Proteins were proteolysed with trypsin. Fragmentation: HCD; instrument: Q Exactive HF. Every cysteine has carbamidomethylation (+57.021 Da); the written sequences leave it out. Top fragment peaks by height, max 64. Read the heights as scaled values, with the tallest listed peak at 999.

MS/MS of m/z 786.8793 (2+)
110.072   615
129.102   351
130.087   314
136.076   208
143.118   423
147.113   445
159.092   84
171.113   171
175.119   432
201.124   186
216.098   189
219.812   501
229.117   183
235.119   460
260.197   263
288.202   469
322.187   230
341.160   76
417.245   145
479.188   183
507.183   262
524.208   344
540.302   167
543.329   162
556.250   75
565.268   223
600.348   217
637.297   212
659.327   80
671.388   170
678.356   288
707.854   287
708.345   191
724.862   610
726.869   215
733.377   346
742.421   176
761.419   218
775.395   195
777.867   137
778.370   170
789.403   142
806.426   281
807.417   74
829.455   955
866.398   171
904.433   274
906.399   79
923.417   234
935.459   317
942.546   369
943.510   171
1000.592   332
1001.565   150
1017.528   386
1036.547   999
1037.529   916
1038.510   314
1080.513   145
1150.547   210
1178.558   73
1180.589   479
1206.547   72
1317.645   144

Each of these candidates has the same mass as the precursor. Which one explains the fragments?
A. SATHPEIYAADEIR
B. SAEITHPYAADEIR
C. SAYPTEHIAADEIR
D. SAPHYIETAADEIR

Option D: SAPHYIETAADEIR.

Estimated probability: 90%
Labelled peaks: 110.072 (imm(H)); 136.076 (imm(Y)); 175.119 (y1); 288.202 (y2); 417.245 (y3); 556.250 (b5); 659.327 (y11^2); 707.854 (y12^2); 775.395 (y7); 778.370 (p-17^2); 904.433 (y8); 1017.528 (y9); 1180.589 (y10); 1317.645 (y11)